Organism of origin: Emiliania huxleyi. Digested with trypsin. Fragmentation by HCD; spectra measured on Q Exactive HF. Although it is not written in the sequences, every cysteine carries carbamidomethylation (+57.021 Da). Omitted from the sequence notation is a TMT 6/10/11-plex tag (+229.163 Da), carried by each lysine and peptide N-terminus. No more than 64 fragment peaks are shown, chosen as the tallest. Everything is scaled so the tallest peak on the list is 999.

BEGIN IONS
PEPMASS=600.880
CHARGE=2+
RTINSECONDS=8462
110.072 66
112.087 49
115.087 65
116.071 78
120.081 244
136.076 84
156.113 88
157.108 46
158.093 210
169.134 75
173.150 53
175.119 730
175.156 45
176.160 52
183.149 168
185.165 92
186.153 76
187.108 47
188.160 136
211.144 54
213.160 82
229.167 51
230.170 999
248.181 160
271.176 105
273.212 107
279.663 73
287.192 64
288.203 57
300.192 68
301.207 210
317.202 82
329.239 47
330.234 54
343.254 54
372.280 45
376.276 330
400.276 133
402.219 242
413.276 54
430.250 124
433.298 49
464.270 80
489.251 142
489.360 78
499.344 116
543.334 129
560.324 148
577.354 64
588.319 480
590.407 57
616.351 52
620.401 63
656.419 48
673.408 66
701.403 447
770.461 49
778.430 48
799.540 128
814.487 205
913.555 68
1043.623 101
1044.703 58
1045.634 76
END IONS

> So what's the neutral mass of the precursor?
By the relation M = (m/z − 1.00728) × 2, M is 1199.745 Da.

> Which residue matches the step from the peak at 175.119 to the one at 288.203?
Observed 113.084, residue mass 113.084, matched to leucine or isoleucine (L/I).

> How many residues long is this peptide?
9 amino acid residues.

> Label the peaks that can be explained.
175.119: y1, 288.203: y2, 799.540: y7, 400.276: y7^2+, 287.192: b1, 402.219: b2, 489.251: b3, 588.319: b4, 701.403: b5, 814.487: b6, 913.555: b7, 157.108: y1-18, 158.093: y1-17, 271.176: y2-17, 560.324: a4, 673.408: a5, 300.192: internal SVI, 413.276: internal SVII, 112.087: R-17 immonium, 230.170: cleaved tag

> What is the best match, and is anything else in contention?
* GDSVIIVLR 99%

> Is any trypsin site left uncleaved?
No, none.

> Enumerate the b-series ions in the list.
b1, b2, b3, b4, b5, b6 and b7.

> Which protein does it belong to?
Small nuclear ribonucleoprotein Sm D2 (EMIHUDRAFT_439549, R1DZW9), residues 99 to 107.